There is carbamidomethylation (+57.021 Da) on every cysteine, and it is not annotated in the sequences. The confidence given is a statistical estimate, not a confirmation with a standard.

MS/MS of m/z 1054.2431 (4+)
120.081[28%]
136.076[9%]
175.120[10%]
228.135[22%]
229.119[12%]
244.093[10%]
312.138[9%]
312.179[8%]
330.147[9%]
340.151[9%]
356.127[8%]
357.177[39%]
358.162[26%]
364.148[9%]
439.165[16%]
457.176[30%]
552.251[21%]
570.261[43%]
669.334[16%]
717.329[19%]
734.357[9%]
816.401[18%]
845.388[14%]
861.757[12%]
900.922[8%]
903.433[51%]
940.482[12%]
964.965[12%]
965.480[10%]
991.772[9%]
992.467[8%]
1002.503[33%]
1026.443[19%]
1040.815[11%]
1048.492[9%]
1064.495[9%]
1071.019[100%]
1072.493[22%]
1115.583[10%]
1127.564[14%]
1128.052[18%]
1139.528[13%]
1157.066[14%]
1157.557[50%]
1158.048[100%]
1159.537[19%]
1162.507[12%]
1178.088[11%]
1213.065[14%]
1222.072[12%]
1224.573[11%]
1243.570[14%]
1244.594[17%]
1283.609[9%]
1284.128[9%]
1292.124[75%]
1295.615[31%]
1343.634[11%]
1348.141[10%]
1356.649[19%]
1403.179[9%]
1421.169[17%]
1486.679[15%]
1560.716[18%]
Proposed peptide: LNEIDFYEAFMEEPMTIPDKPNSEEEIVSFVEEHR (prob. 0.99)
Chemical formula: C187H277N43O64S2 | Calculated mass: 4212.9184 Da | Mass error: +5.9 ppm | Matched intensity: 55% | Backbone bonds with an ion: 19 of 34 | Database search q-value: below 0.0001 | Species: Mus musculus | Observed mass: 4212.943 Da
Peak annotations:
120.081 → F immonium
136.076 → Y immonium
175.120 → y1
228.135 → b2
229.119 → int ID
244.093 → int NE
312.138 → int PMT-H2O
312.179 → y2
330.147 → int PMT
340.151 → b3-NH3
357.177 → b3
358.162 → int EID
364.148 → int YEA
552.251 → y4-H2O
570.261 → y4
669.334 → y5
816.401 → y6
861.757 → y22(3+)
900.922 → y15(2+)
903.433 → y7
964.965 → y16(2+)
1002.503 → y8
1071.019 → y18(2+)
1115.583 → y9
1127.564 → y19(2+)
1178.088 → y20(2+)
1224.573 → b10-H2O
1283.609 → y22-NH3(2+)
1292.124 → y22(2+)
1348.141 → y23-NH3(2+)
1356.649 → y23(2+)
1421.169 → y24(2+)
1486.679 → y25(2+)

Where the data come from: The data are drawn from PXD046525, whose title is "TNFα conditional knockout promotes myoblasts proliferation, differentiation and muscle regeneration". The origin of the sample is Mus musculus. Sample details: material: primary myoblasts; genotype: floxed control (Tnf flox); time: 2 days differentiation; extract: nuclear protein fraction. Digestion was done with trypsin. Which instrument and fragmentation? Orbitrap Exploris 480 and HCD.